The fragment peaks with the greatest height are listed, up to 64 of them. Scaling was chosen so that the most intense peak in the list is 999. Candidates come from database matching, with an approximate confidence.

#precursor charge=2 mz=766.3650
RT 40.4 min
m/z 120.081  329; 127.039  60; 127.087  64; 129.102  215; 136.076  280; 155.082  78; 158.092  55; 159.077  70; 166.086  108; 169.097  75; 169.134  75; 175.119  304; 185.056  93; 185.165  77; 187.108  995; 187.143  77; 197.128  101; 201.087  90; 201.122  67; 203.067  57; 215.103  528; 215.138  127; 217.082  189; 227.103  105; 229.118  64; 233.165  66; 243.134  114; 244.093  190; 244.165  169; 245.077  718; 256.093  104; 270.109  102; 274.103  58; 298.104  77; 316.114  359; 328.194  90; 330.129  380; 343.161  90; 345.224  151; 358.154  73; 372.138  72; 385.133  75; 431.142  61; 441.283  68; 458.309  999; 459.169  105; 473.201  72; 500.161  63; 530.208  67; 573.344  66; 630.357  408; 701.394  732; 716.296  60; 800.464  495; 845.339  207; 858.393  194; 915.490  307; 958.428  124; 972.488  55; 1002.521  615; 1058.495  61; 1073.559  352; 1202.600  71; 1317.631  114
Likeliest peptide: DVDEASDVAGDLGIR
Estimated confidence: confident, 99%
Modified residues: none
Elemental formula: C62H102N18O27
Monoisotopic mass: 1530.7162 Da
Error: -0.5 ppm
Bond coverage: 11 of 14
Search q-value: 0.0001
Peptide ends: one end was not made by the enzyme
Residues whose order the peaks leave open: D1-V2, G10-D11, G13-I14
Assignments: {"y1-17": 158.092, "internal AS": 159.077, "y1": 175.119, "internal SD-18": 185.056, "a2": 187.108, "internal EA": 201.087, "internal DL-28": 201.122, "internal SD": 203.067, "b2": 215.103, "internal DE-28": 217.082, "internal DL": 229.118, "internal AGD": 244.093, "internal DE": 245.077, "internal ASD-18": 256.093, "internal ASD": 274.103, "internal DEA-18": 298.104, "internal DEA": 316.114, "y3-17": 328.194, "b3": 330.129, "internal DVAG": 343.161, "y3": 345.224, "y4-17": 441.283, "y4": 458.309, "b4": 459.169, "b5": 530.208, "y6": 630.357, "y7": 701.394, "y8": 800.464, "y9": 915.490, "y10": 1002.521, "y11": 1073.559, "y12": 1202.600, "y13": 1317.631}

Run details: Conditions of this sample: organism: Alternaria alternata; material: resting conidia. Peptides were generated by digestion with trypsin. Source instrument: Q Exactive.